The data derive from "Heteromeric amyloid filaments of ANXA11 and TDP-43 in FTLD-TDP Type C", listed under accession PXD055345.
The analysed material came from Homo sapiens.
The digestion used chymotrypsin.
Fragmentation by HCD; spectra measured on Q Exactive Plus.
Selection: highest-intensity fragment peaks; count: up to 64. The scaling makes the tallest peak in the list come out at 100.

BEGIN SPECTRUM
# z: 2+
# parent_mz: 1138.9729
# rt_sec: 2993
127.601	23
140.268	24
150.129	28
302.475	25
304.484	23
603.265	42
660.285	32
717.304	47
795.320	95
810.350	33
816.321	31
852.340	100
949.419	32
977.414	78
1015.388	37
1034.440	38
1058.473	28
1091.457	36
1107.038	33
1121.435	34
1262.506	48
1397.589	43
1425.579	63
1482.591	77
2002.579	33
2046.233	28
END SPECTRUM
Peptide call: GGSRNMGGPYGGGNYGPGGSGGSGGY - probable
Modifications: none
Elemental formula: C93H133N31O35S
Precursor mass error: +0.5 ppm
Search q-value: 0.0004
Protein's organism: Homo sapiens
Observed mass: 2275.931 Da
Annotated peaks: 795.32 y(10) | 852.34 y(11) | 1015.39 y(12) | 603.27 b(6) | 660.29 b(7) | 717.30 b(8) | 977.41 b(10) | 1034.44 b(11) | 1091.46 b(12) | 1262.51 b(14) | 1425.58 b(15) | 1482.59 b(16) | 949.42 a(10) | 1397.59 a(15)